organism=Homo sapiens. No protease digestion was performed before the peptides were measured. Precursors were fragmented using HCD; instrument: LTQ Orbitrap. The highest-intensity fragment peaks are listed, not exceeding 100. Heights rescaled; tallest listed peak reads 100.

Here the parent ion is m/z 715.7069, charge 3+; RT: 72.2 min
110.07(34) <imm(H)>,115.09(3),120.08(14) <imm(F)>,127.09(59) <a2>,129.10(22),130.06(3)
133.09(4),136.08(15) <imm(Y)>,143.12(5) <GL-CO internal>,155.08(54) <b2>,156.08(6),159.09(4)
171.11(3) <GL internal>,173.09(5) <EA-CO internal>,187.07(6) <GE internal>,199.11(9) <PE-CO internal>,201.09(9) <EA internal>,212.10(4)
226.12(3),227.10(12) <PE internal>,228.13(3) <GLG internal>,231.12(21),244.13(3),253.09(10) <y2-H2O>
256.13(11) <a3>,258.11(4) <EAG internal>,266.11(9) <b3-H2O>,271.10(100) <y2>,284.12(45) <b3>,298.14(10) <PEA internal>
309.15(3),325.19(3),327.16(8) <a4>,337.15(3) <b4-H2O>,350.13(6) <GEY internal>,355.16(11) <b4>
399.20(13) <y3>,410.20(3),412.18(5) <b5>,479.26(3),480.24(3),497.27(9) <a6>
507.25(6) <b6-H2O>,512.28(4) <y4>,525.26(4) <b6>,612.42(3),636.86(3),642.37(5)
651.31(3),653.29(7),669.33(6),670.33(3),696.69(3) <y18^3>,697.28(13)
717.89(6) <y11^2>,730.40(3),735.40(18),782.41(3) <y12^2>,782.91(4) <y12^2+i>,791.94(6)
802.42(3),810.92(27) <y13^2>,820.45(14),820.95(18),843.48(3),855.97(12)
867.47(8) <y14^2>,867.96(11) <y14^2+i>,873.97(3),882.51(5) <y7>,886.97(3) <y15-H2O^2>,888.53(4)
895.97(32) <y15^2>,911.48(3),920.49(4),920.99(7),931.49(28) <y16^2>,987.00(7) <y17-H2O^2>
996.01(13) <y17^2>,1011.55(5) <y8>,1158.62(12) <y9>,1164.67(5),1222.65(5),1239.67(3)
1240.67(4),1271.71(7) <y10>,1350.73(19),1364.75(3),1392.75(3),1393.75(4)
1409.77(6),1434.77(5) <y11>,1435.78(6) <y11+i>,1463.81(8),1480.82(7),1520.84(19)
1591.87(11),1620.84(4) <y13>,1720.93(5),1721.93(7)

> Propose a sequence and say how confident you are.
GPEAGLGEYLFERLTLKHD
Posterior probability: 99%